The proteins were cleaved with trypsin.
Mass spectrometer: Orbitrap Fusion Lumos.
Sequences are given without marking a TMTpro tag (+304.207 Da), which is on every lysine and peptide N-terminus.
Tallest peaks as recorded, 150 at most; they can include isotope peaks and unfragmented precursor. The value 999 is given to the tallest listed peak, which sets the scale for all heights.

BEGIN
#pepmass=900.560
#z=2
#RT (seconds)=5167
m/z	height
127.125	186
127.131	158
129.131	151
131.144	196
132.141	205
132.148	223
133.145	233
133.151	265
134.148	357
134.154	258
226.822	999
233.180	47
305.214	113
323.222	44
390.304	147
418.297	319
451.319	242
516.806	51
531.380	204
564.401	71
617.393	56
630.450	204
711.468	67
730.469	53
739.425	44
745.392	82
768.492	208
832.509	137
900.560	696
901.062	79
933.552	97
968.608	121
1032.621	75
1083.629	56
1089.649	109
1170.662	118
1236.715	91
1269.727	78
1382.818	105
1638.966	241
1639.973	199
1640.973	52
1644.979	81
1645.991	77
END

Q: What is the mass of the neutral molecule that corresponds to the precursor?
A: The expression (m/z − 1.00728) × 2 evaluates to 1799.105 Da.

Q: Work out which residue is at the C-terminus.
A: Lysine, K.

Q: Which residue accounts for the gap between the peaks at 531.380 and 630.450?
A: Subtraction gives 99.070, which matches the residue mass of valine (V) (99.068).

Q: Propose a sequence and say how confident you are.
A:
  ILVSDTVGFIK 99%

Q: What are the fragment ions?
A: y1 at 451.32 | y2 at 564.40 | y3 at 711.47 | y4 at 768.49 | y6 at 968.61 | y7 at 1083.63 | y8 at 1170.66 | y9 at 1269.73 | y10 at 1382.82 | b1 at 418.30 | b2 at 531.38 | b3 at 630.45 | b5 at 832.51 | b6 at 933.55 | b7 at 1032.62 | b8 at 1089.65 | b9 at 1236.72 | a1 at 390.30 | precursor^2 at 900.56 | whole tag at 305.21 | reporter ion at 127.13 | reporter ion at 127.13 | reporter ion at 129.13 | reporter ion at 131.14 | reporter ion at 132.14 | reporter ion at 132.15 | reporter ion at 133.15 | reporter ion at 133.15 | reporter ion at 134.15 | reporter ion at 134.15 | precursor^2 M+1 at 901.06

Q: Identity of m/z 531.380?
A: At m/z 531.380 the ion is b2, which denotes the first 2 residues (IL), charge 1+.